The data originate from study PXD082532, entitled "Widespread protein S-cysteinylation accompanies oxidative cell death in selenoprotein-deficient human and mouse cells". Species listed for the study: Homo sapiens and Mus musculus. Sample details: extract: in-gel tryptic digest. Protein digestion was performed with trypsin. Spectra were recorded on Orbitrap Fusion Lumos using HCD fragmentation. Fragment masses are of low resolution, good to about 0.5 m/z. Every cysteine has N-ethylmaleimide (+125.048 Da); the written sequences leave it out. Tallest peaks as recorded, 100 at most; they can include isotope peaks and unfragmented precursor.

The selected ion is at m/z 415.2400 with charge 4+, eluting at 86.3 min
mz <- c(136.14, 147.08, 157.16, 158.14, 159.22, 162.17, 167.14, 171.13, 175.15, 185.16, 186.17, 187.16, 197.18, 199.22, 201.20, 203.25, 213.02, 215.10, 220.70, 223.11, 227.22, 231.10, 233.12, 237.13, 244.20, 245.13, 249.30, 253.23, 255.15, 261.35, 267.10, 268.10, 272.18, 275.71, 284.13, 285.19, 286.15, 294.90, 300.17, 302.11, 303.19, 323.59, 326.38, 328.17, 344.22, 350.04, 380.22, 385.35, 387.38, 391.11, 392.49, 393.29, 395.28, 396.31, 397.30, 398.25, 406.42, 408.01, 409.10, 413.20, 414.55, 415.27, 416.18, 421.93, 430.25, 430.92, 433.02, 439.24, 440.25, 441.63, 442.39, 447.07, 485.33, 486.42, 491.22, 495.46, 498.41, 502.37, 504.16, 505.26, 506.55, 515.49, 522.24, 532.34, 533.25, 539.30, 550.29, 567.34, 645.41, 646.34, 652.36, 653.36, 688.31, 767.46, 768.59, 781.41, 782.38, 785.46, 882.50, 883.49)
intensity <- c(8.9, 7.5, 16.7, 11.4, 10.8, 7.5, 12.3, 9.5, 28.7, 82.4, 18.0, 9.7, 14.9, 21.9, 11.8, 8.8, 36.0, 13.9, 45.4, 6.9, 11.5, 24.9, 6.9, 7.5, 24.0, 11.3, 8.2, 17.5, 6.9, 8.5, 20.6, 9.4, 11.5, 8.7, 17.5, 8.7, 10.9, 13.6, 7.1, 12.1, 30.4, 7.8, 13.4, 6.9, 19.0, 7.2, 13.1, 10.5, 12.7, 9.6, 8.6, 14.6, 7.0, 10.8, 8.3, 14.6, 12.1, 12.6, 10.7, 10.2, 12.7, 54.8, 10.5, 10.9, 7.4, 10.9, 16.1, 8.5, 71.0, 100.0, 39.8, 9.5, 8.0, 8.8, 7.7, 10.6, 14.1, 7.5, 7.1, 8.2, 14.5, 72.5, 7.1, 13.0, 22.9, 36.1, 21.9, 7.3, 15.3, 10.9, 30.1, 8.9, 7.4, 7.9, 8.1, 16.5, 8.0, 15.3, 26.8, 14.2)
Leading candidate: [Acetyl]-KLEHLITELVHQR
Confidence: good
Modified residues: acetylation on the N-terminus; Elemental formula: C74H124N22O21; Theoretical neutral mass: 1656.9311 Da; Precursor error: -0.1 ppm; Share of listed intensity explained: 34%; Bonds covered: 12 of 12; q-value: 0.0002; Residues whose order the peaks leave open: none
Matched peaks:
y1	175.15
y2	303.19
y3	440.25
y3(2+)	220.70
y4	539.30
y5	652.36
y6	781.41
y7	882.50
y7(2+)	441.63
y8(2+)	498.41
b1	171.13
b2	284.13
b3	413.20
b4	550.29
b4(2+)	275.71
b7(2+)	439.24
y2-NH3	286.15
b3-H2O	395.28
b4-NH3	533.25
b5-H2O	645.41
b7-H2O(2+)	430.25
y5 13C	653.36
y6 13C	782.38
y7 13C	883.49